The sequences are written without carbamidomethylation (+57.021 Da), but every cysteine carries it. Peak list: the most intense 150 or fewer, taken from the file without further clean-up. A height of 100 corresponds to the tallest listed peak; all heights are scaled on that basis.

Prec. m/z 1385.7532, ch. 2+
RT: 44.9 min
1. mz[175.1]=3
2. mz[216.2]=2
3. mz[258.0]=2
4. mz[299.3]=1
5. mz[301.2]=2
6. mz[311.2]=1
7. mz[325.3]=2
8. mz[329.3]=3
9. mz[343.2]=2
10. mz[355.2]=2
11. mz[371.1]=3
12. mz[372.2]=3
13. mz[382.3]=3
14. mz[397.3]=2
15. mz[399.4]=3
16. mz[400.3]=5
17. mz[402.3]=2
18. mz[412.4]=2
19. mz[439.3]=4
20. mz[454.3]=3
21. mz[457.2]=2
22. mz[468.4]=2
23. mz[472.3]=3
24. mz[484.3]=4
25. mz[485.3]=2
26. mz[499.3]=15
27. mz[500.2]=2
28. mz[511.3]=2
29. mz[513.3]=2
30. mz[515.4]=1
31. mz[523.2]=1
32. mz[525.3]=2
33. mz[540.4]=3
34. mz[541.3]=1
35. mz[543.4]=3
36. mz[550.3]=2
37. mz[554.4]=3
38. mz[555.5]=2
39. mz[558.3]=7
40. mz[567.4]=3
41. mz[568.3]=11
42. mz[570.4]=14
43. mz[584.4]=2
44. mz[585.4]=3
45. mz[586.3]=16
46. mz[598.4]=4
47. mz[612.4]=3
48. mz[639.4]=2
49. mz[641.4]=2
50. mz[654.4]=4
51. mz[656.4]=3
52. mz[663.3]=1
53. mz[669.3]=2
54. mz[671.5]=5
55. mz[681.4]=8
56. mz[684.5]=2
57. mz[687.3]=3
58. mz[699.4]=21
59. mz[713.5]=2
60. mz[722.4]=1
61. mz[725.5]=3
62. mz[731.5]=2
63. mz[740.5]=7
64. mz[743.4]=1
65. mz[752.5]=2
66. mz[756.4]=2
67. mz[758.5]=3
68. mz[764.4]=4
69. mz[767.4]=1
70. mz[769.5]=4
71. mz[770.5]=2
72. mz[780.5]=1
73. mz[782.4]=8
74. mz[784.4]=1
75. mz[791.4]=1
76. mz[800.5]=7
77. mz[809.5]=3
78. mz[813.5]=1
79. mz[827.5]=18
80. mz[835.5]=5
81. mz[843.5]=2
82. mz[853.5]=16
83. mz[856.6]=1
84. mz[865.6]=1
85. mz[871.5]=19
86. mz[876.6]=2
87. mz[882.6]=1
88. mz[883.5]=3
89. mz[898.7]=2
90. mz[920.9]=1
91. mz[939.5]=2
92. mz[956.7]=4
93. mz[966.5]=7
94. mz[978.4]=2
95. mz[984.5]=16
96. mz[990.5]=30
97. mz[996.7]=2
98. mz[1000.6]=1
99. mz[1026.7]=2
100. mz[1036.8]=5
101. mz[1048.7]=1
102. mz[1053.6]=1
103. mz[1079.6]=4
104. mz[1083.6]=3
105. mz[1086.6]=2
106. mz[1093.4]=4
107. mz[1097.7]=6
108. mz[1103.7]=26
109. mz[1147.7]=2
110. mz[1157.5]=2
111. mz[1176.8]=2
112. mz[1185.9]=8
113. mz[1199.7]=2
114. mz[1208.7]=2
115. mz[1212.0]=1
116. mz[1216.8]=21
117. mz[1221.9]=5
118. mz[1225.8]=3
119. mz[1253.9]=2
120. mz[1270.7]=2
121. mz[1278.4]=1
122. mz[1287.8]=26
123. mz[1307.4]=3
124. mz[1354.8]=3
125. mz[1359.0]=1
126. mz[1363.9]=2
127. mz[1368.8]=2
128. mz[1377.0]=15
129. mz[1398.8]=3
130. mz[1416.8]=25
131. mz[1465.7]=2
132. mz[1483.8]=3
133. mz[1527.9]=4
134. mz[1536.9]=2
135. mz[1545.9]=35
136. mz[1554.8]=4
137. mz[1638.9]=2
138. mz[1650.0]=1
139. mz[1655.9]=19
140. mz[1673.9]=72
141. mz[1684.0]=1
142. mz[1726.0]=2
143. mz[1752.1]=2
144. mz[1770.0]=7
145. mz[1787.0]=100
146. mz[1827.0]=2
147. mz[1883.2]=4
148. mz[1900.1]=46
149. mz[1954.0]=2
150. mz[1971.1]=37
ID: TGGLAGEITAIIQEEALLYQEAPVKR
Match confidence: 99%
Runners-up: none
Mods: none
Molecular formula: C123H204N32O40
Monoisotopic mass: 2769.4913 Da
Precursor mass error: +0.2 ppm
Intensity explained: 76%
Backbone bonds with an ion: 19 of 25
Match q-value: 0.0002
Precursor neutral mass: 2769.492 Da
Residues the ladder does not order: T1-G3, I8-T9, Q20-E21, P23-K25
What each peak is: 1787.0 (y15), 1673.9 (y14), 1900.1 (y16), 1971.1 (y17), 1545.9 (y13), 990.5 (y8), 1103.7 (y9), 1287.8 (y11), 1416.8 (y12), 1216.8 (y10), 699.4 (b8 or y6), 871.5 (b10), 1655.9 (y14-H2O), 827.5 (y7), 984.5 (b11), 586.3 (b7), 853.5 (b10-H2O), 1377.0 (parent-H2O^2+), 499.3 (y4), 570.4 (y5), 568.3 (b7-H2O), 782.4 (b9-H2O), 1770.0 (y15-NH3), 558.3 (a7), 800.5 (b9), 966.5 (b11-H2O), 1097.7 (b12), 400.3 (b5), 671.5 (a8), 439.3 (b6-H2O), 1554.8 (b16), 1527.9 (y13-H2O), 1079.6 (b12-H2O), 1883.2 (y16-NH3), 956.7 (a11), 372.2 (a5), 1483.8 (b15), 382.3 (b5-H2O), 1354.8 (b14), 1398.8 (y12-H2O), 329.3 (b4), 809.5 (y7-H2O), 175.1 (y1), 1225.8 (b13), 301.2 (a4), 216.2 (b3), 457.2 (b6), 1086.6 (y9-NH3), 1954.0 (y17-NH3), 1536.9 (b16-H2O), 500.2 (y4 13C)

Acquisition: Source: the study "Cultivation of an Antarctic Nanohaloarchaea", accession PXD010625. Digestion: trypsin. Instrument: Orbitrap Fusion Lumos. The fragment scans are low resolution (about ±0.5 m/z).